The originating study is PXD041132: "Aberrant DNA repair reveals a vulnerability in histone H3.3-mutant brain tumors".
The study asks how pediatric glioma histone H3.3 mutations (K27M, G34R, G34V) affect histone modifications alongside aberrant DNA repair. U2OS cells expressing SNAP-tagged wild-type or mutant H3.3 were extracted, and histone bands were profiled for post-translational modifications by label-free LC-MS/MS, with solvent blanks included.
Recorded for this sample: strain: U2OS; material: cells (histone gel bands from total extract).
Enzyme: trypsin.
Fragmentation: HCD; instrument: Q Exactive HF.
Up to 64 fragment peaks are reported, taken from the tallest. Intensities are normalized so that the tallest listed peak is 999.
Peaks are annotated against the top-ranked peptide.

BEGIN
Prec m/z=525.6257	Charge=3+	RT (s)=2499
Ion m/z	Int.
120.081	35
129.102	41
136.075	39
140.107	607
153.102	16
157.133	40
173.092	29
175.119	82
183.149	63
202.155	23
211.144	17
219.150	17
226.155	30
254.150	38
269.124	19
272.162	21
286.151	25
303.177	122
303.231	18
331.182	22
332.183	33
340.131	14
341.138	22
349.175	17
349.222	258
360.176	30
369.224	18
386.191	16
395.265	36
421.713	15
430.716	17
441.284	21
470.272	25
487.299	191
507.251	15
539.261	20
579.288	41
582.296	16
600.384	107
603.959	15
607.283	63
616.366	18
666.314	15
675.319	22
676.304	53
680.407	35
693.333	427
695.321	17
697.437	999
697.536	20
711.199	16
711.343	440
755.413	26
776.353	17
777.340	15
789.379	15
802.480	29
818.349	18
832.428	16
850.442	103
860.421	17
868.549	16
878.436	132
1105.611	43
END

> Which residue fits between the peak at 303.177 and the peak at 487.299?
Here the gap is 184.122, a match for lysine (K) with propionylation with its residue mass of 184.121.

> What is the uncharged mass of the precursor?
That works out to 1573.855 Da: (m/z − 1.00728) × 3.

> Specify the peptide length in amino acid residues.
13 residues long.

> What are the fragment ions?
m/z 175.119: y1 +R
m/z 303.177: y3 +GA
m/z 487.299: y4 +K[Propionyl]
m/z 600.384: y5 +L
m/z 697.437: y6 +P
m/z 349.222: y6 2+
m/z 441.284: y7 2+ +K[Propionyl]
m/z 286.151: b2 +ER
m/z 607.283: b5 +YSA
m/z 878.436: b7 +SK[Propionyl]
m/z 470.272: y4-NH3
m/z 680.407: y6-NH3
m/z 269.124: b2-NH3
m/z 676.304: b6-H2O
m/z 860.421: b7-H2O
m/z 430.716: b7-H2O 2+
m/z 579.288: a5
m/z 850.442: a7
m/z 183.149: PL-CO internal
m/z 211.144: PL internal
m/z 254.150: SK[Propionyl]-H2O internal
m/z 272.162: SK[Propionyl] internal
m/z 395.265: K[Propionyl]PL internal
m/z 136.075: imm. Y

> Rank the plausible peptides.
- ERYSASK[Propionyl]PLK[Propionyl]GAR (0.90)

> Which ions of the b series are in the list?
b2, b5 and b7.